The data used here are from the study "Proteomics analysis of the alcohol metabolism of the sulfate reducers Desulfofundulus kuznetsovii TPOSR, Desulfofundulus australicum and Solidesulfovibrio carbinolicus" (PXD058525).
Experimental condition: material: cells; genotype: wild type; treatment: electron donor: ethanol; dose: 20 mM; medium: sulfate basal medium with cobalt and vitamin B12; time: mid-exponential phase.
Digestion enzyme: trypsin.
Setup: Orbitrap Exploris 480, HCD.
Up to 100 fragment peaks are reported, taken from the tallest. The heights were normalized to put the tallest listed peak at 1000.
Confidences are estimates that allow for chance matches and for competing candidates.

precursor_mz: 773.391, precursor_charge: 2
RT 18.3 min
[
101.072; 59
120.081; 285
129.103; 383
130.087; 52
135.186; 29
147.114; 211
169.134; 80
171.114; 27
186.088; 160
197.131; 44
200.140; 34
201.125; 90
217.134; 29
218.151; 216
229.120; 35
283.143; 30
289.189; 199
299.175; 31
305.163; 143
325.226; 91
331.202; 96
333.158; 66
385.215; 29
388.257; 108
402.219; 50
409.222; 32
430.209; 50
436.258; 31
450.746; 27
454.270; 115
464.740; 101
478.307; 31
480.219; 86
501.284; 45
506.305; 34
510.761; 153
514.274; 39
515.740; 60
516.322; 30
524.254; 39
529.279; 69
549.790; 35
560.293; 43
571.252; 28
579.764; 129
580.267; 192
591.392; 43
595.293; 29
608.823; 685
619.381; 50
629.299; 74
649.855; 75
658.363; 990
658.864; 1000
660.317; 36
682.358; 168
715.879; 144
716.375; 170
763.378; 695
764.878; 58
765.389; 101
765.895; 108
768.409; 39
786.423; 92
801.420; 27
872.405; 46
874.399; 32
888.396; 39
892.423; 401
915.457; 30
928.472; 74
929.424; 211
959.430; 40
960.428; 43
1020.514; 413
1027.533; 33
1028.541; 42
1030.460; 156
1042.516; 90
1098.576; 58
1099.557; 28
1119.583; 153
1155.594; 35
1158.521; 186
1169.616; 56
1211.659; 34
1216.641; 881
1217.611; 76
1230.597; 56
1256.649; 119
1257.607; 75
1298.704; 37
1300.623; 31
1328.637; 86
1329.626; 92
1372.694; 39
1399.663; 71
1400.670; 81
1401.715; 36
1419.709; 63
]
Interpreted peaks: 147.114 [y1+]; 218.151 [y2+]; 289.189 [y3+]; 388.257 [y4+]; 516.322 [y5+]; 658.363 [y12++]; 715.879 [y13++]; 888.396 [b7+]; 959.430 [b8+]; 480.219 [b8++]; 1030.460 [b9+]; 515.740 [b9++]; 1158.521 [b10+]; 579.764 [b10++]; 1257.607 [b11+]; 629.299 [b11++]; 1328.637 [b12+]; 1399.663 [b13+]; 129.103 [y1-H2O+]; 130.087 [y1-NH3+]; 200.140 [y2-H2O+]; 201.125 [y2-NH3+]; 385.215 [y8-NH3++]; 1298.704 [y12-NH3+]; 649.855 [y12-NH3++]; 571.252 [b10-NH3++]; 764.878 [precursor-NH3++]; 299.175 [int AQV]; 101.072 [imm. Q]; 120.081 [imm. F]; 658.864 [y12++ M+1]; 716.375 [y13++ M+1]; 960.428 [b8+ M+1]; 1400.670 [b13+ M+1]
Sequences that fit:
1. DDPFREQAAQVAAK (secure)
Modifications: none
Elemental formula: C66H104N20O23
Calculated monoisotopic mass: 1544.7583 Da
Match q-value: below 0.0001
Source protein: (Fe-S)-binding protein (C3Y92_12620, A0A4P6HLF2)
Residues: 93-106
Observed mass: 1544.767 Da
Stretches of unproven order: P3-Q7